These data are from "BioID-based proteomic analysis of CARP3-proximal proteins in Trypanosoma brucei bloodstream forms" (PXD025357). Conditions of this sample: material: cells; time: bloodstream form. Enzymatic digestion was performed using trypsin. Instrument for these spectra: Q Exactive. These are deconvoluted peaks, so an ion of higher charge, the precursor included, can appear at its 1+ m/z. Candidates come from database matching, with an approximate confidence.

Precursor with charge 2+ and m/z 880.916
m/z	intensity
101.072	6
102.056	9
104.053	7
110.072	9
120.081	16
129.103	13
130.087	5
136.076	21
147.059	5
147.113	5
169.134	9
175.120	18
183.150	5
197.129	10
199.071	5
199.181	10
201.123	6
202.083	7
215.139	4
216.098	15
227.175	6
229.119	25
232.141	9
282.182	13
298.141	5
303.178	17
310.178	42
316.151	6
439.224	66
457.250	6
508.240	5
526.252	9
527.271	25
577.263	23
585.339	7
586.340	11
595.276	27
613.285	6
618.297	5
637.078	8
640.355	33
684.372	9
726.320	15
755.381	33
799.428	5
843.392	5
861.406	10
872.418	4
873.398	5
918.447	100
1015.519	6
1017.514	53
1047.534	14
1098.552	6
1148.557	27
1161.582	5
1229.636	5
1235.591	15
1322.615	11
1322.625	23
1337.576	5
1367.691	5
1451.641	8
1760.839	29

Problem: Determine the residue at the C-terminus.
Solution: R, that is, arginine.

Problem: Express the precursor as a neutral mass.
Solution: Evaluating 2 × (m/z − 1.00728) gives 1759.817 Da.

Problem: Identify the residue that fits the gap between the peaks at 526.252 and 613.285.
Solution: They sit 87.033 apart, and that matches serine (S) (residue mass 87.032).

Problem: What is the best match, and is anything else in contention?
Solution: [-17.0265]-QVVESSMVYDLSHAGR, 99%

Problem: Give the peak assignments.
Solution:
mz,ion
101.072,immonium Q
102.056,immonium E
104.053,immonium M
110.072,immonium H
136.076,immonium Y
175.120,y1
201.123,int. LS
229.119,int. VE
232.141,y2
282.182,a3
298.141,int. VES-18
303.178,y3
310.178,b3
316.151,int. VES
439.224,b4
508.240,b5-18
526.252,b5
527.271,y5
595.276,b6-18
613.285,b6
618.297,y11(2+)
640.355,y6
755.381,y7
843.392,b8
918.447,y8
1017.514,y9
1148.557,y10
1235.591,y11
1322.615,y12
1760.839,precursor

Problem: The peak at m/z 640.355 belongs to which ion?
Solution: The peak at m/z 640.355 belongs to y6, i.e. the last 6 residues (LSHAGR), charge 1+.